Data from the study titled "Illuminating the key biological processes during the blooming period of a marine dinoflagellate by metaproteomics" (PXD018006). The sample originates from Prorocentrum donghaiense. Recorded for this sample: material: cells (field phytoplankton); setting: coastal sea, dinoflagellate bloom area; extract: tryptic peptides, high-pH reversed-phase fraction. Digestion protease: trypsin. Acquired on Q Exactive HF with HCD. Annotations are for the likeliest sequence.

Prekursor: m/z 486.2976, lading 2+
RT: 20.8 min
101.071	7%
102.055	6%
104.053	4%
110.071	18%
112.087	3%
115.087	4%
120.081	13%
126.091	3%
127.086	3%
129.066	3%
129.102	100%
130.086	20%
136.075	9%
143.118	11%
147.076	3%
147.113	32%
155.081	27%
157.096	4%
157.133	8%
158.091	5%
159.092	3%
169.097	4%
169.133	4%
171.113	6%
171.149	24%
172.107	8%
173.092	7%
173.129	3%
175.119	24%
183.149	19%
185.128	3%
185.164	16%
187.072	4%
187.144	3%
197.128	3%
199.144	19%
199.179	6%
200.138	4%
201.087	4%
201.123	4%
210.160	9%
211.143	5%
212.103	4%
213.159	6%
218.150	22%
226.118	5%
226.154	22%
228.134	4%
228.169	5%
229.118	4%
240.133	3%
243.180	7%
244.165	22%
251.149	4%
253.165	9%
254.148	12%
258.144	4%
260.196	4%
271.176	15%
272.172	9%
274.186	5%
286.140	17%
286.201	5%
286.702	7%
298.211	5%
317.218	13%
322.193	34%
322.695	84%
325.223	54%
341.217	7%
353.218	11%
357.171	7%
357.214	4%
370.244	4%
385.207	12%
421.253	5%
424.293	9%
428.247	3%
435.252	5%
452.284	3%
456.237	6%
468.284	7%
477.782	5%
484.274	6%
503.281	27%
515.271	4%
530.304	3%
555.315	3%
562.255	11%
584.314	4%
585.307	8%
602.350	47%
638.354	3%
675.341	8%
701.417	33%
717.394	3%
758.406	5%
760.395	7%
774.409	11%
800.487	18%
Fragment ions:
y_1 147.113
y_2 218.150
y_3 317.218
y_5 503.281
y_6 602.350
y_7 701.417
y_8 800.487
b_1 172.107
b_2 271.176
b_3 370.244
y_1-H2O 129.102
y_1-NH3 130.086
y_2-H2O 200.138
y_2-NH3 201.123
y_4-H2O 428.247
b_2-H2O 253.165
b_2-NH3 254.148
b_3-NH3 353.218
b_4-NH3 452.284
b_4-H2O 2+ 226.154
b_6-NH3 638.354
a_2 243.180
precursor-NH3 2+ 477.782
int VGE 286.140
int VVV 298.211
int VVGE 385.207
immonium E 102.055
Rank 1: [Carbamyl]-KVVVGEVAK
Confidence: 85%
PTMs: carbamylation on the N-terminus; Calculated monoisotopic mass: 970.5811 Da; Mass error: -0.5 ppm; Share of listed intensity explained: 41%; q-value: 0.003; Stretches of unproven order: G5-E6